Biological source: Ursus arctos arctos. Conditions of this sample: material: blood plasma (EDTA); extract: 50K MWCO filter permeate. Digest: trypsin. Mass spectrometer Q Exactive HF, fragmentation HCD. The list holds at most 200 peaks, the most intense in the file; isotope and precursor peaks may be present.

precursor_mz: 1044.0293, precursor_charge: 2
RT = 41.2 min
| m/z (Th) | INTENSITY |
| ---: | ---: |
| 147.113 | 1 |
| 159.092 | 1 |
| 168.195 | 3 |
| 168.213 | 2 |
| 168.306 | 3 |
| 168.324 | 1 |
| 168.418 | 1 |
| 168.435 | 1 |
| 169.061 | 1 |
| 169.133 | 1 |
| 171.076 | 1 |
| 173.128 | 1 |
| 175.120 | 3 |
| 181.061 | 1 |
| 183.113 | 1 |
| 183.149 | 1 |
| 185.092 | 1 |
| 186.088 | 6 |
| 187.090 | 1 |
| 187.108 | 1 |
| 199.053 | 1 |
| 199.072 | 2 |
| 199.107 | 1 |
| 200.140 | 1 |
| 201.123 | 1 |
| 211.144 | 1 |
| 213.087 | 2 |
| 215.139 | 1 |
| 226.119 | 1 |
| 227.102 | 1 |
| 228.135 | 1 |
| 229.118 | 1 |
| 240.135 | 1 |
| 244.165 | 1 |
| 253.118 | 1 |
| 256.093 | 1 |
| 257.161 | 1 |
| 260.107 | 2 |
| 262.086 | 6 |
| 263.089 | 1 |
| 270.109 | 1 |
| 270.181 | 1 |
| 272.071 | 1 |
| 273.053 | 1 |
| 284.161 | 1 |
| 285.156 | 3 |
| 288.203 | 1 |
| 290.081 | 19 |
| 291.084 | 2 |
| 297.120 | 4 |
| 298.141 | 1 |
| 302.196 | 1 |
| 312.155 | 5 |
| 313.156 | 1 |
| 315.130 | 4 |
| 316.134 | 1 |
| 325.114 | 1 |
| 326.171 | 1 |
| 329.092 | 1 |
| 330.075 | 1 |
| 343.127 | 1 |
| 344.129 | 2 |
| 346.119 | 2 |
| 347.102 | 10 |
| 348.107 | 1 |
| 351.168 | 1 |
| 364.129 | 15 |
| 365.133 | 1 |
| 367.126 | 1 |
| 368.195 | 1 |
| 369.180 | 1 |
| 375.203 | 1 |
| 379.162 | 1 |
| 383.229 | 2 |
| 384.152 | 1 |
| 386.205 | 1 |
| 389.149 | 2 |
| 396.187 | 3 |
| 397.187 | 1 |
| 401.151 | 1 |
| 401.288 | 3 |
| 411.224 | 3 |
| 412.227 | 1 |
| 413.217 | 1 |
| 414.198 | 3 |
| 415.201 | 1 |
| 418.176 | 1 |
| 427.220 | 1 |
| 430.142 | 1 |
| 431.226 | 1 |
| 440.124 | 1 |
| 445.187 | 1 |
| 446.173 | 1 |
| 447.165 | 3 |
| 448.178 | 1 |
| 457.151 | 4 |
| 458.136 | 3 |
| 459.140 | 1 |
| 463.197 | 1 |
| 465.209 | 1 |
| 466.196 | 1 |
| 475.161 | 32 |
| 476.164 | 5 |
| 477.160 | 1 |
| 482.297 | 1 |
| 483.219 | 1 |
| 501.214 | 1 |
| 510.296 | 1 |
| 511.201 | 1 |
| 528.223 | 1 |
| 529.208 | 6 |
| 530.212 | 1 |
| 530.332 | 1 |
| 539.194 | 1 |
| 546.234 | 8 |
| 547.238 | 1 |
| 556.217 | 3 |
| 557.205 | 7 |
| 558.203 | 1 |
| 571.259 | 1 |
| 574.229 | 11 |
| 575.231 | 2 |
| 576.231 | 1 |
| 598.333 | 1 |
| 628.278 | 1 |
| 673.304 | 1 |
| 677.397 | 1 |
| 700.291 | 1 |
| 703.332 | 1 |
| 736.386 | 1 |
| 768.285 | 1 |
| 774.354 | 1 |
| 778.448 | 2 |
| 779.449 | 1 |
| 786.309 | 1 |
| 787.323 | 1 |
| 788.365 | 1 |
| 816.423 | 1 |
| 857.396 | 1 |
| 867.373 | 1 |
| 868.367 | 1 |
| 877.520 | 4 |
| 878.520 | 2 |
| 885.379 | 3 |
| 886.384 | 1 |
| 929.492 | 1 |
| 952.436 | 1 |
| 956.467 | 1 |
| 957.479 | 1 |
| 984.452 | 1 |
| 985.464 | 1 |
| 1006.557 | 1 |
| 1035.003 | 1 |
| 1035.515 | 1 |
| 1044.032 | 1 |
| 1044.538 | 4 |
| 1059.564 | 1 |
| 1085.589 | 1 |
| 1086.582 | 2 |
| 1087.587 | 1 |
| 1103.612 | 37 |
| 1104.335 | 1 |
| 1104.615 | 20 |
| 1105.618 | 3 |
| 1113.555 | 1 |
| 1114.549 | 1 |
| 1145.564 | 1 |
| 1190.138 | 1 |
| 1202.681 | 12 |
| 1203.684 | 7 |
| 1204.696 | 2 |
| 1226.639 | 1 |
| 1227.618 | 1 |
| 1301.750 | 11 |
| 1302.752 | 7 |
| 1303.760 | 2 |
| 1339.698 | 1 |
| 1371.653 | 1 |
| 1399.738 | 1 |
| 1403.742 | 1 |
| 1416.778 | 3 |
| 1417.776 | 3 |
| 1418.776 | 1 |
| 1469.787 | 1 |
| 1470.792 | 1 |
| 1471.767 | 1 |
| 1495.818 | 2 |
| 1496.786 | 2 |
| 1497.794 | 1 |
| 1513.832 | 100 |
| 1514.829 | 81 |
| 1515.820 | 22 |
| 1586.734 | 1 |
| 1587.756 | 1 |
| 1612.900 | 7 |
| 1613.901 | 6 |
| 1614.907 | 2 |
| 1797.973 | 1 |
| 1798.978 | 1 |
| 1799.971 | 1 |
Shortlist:
1) C[+57.0215]EGQVPDVVPEVTFELLR, probability 0.99
Mods: carbamidomethylation on C1
Share of listed intensity explained: 82%
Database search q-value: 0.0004
Residues whose order the peaks leave open: C1-E2
Fragment ions: 173.128: int(VT-CO) | 175.120: y1 | 183.113: int(VT-H2O) | 185.092: int(PD-CO) | 186.088: int(GQ) | 187.090: int(GQ) isotope | 199.107: int(PE-CO) | 200.140: int(QV-CO) | 201.123: int(VT) | 213.087: int(PD) | 227.102: int(PE) | 228.135: int(QV) | 229.118: int(EV) | 262.086: a2 | 263.089: a2 isotope | 272.071: b2-H2O | 285.156: int(GQV) | 288.203: y2 | 290.081: b2 | 291.084: b2 isotope | 297.120: int(EGQ-H2O) | 312.155: int(VPD) | 313.156: int(VPD) isotope | 315.130: int(EGQ) | 316.134: int(EGQ) isotope | 326.171: int(VPE) | 329.092: b3-H2O | 347.102: b3 | 348.107: b3 isotope | 401.288: y3 | 411.224: int(VPDV) | 412.227: int(VPDV) isotope | 414.198: int(EGQV) | 415.201: int(EGQV) isotope | 427.220: int(PEVT) | 447.165: a4 | 457.151: b4-H2O | 458.136: b4-NH3 | 459.140: b4-NH3 isotope | 475.161: b4 | 476.164: b4 isotope | 530.332: y4 | 546.234: a5 | 547.238: a5 isotope | 556.217: b5-H2O | 557.205: b5-NH3 | 558.203: b5-NH3 isotope | 574.229: b5 | 575.231: b5 isotope | 576.231: b5 2nd isotope | 677.397: y5 | 703.332: int(PEVTFE) | 778.448: y6 | 779.449: y6 isotope | 786.309: b7 | 867.373: b8-H2O | 877.520: y7 | 878.520: y7 isotope | 885.379: b8 | 886.384: b8 isotope | 984.452: b9 | 985.464: b9 isotope | 1006.557: y8 | 1044.032: precursor^2+ | 1086.582: y9-NH3 | 1087.587: y9-NH3 isotope | 1103.612: y9 | 1104.615: y9 isotope | 1105.618: y9 2nd isotope | 1202.681: y10 | 1203.684: y10 isotope | 1204.696: y10 2nd isotope | 1301.750: y11 | 1302.752: y11 isotope | 1303.760: y11 2nd isotope | 1399.738: y12-NH3 | 1416.778: y12 | 1417.776: y12 isotope | 1418.776: y12 2nd isotope | 1495.818: y13-H2O | 1513.832: y13 | 1514.829: y13 isotope | 1515.820: y13 2nd isotope | 1612.900: y14 | 1613.901: y14 isotope | 1614.907: y14 2nd isotope | 1797.973: y16 | 1798.978: y16 isotope | 1799.971: y16 2nd isotope